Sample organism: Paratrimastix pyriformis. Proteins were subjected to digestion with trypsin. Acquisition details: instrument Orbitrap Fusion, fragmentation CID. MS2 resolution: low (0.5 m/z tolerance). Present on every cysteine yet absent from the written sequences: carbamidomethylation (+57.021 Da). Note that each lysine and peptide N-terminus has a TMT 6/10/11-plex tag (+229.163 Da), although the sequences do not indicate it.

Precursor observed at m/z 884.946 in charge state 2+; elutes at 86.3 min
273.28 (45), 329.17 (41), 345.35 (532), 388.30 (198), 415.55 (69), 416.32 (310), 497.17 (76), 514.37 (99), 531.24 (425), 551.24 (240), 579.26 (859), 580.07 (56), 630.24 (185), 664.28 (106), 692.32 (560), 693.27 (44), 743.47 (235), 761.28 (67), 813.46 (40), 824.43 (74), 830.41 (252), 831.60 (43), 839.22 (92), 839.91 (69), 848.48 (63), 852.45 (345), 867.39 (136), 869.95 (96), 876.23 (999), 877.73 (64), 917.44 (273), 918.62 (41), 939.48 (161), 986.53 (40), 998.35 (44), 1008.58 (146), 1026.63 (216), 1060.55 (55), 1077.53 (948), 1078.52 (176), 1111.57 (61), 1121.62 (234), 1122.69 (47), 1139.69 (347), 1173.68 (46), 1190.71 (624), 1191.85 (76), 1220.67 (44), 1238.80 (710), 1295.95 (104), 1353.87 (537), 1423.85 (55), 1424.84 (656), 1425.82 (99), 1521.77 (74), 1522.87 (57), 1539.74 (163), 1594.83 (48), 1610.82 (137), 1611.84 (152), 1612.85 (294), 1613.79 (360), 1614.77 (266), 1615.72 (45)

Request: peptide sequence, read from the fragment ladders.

The precursor appears at m/z 884.946 with charge 2+; its neutral mass is 1767.877 Da.

y series, read from the C-terminus, beginning at water plus a proton (19.018):
y ion 531.24: +512.22 = unidentified residues
y ion 630.24: +99.00 = V
y ion 743.47: +113.23 = L/I
y ion 830.41: +86.94 = S
y ion 917.44: +87.03 = S
y ion 1077.53: +160.09 = C(+57.02)
y ion 1190.71: +113.18 = L/I
y ion 1353.87: +163.16 = Y
y ion 1424.84: +70.97 = A
Difference between MH+ and the last y ion: 344.04 = D with the terminal +229.16

b ions: N-terminus first, starting mass one proton (1.007):
b1 345.35: +344.34 = D with the terminal +229.16
b2 416.32: +70.97 = A
b3 579.26: +162.94 = Y
b4 692.32: +113.06 = L/I
b5 852.45: +160.13 = C(+57.02)
b6 939.48: +87.03 = S
b7 1026.63: +87.15 = S
b8 1139.69: +113.06 = L/I
b9 1238.80: +99.11 = V
b10 1295.95: +57.15 = G
b11 1423.85: +127.90 = Q
b13 1594.83: +170.98 = a gap, perhaps G + N
MH+ minus water minus the last b ion: 156.04 = R

Result: DAYLCSSLVGQ[170.98 Da]R, incomplete where a mass is shown. Read L as L or I.

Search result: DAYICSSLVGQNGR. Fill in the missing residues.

- NG: calculated 171.064, observed 170.98
Peptide mass: 1767.878 Da (calculated).

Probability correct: 0.99
Peak annotations:
* 531.24 = y5
* 630.24 = y6
* 743.47 = y7
* 830.41 = y8
* 917.44 = y9
* 1077.53 = y10
* 1190.71 = y11
* 1353.87 = y12
* 1424.84 = y13
* 345.35 = b1
* 416.32 = b2
* 579.26 = b3
* 692.32 = b4
* 852.45 = b5
* 939.48 = b6
* 1026.63 = b7
* 1139.69 = b8
* 1238.80 = b9
* 1295.95 = b10
* 1423.85 = b11
* 1594.83 = b13
* 329.17 = y3-NH3
* 514.37 = y5-NH3
* 813.46 = y8-NH3
* 1060.55 = y10-NH3
* 1173.68 = y11-NH3
* 1008.58 = b7-H2O
* 1121.62 = b8-H2O
* 1220.67 = b9-H2O
* 388.30 = a2
* 551.24 = a3
* 664.28 = a4
* 824.43 = a5
* 1111.57 = a8
* 876.23 = precursor-H2O++
* 580.07 = b3 isotope
* 693.27 = b4 isotope
* 831.60 = y8 isotope
* 918.62 = y9 isotope
* 1078.52 = y10 isotope
* 1122.69 = b8-H2O isotope
* 1191.85 = y11 isotope
* 1425.82 = y13 isotope